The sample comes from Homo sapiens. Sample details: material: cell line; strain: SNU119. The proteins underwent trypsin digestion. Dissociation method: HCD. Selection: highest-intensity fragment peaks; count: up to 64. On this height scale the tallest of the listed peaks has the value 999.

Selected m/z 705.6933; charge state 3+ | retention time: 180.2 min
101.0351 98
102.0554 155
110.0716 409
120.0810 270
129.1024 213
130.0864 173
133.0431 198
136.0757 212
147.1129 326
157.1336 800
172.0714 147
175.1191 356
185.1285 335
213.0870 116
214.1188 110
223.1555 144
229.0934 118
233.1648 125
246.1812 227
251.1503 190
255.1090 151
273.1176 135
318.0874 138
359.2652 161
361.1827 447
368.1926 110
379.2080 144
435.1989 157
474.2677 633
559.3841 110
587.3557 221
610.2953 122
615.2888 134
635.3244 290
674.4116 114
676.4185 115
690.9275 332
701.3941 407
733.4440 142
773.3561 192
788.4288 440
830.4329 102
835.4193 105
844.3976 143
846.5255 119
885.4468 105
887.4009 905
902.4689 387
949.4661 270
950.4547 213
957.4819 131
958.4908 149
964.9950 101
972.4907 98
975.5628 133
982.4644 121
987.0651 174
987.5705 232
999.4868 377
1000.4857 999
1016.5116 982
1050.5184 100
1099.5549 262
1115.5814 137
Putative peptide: [+43.0058]-GATLSHYNIVNNSNILGER
ID confidence: 99%
Mods: carbamylation on the N-terminus | Formula: C89H143N29O31 | Error: +3.6 ppm | Explained intensity: 56% | Protein match: Medium-chain acyl-CoA ligase ACSF2, mitochondrial (ACSF2, Q96CM8) | Residues: 272-290 | Species: Homo sapiens | Neutral mass: 2114.058 Da | Order not fixed by the main ion series: L4-H6, G17-E18
Fragment annotation: 175.1191 (y1) | 361.1827 (y3) | 474.2677 (y4) | 587.3557 (y5) | 701.3941 (y6) | 788.4288 (y7) | 902.4689 (y8) | 1016.5116 (y9) | 1115.5814 (y10) | 101.0351 (b1) | 172.0714 (b2) | 273.1176 (b3) | 610.2953 (b6) | 773.3561 (b7) | 887.4009 (b8) | 1000.4857 (b9) | 1099.5549 (b10) | 885.4468 (y8-NH3) | 999.4868 (y9-NH3) | 255.1090 (b3-H2O) | 368.1926 (b4-H2O) | 435.1989 (b8-H2O^2) | 972.4907 (a9) | 214.1188 (int VN) | 229.0934 (int NN) | 102.0554 (immonium E) | 110.0716 (immonium H) | 136.0757 (immonium Y)
Likely interfering peptide: AILQHLGLESTC[+57.0215]DDSIIVK (3+), giving 147.1129 (y1) | 185.1285 (b2) | 246.1812 (y2) | 359.2652 (y3) | 559.3841 (y5) | 674.4116 (y6) | 676.4185 (b6) | 846.5255 (b8) | 949.4661 (y8) | 975.5628 (b9) | 1050.5184 (y9)